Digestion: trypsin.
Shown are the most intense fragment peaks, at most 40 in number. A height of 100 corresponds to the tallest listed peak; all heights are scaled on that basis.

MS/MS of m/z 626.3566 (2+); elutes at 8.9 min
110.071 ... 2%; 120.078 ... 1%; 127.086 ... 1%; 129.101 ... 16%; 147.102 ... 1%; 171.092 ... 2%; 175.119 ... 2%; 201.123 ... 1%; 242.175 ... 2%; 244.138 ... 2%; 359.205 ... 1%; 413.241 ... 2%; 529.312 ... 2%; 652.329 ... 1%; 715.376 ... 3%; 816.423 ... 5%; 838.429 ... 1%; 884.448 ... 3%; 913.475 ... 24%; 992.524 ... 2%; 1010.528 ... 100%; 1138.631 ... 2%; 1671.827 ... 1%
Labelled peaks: 175.119 [y1 +R], 359.205 [y3 +PS], 529.312 [y5 +GL], 715.376 [y7 +GE], 816.423 [y8 +T], 913.475 [y9 +P], 1010.528 [y10 +P], 1138.631 [y11 +K], 244.138 [y2-H2O], 992.524 [y10-H2O]
Leading candidate: LKPPTGEGLPSR 99%
Modifications: none; Theoretical neutral mass: 1250.6983 Da; Share of listed intensity explained: 80%; Neutral mass: 1250.699 Da; Residues whose order the peaks leave open: G6-E7, G8-L9, P10-S11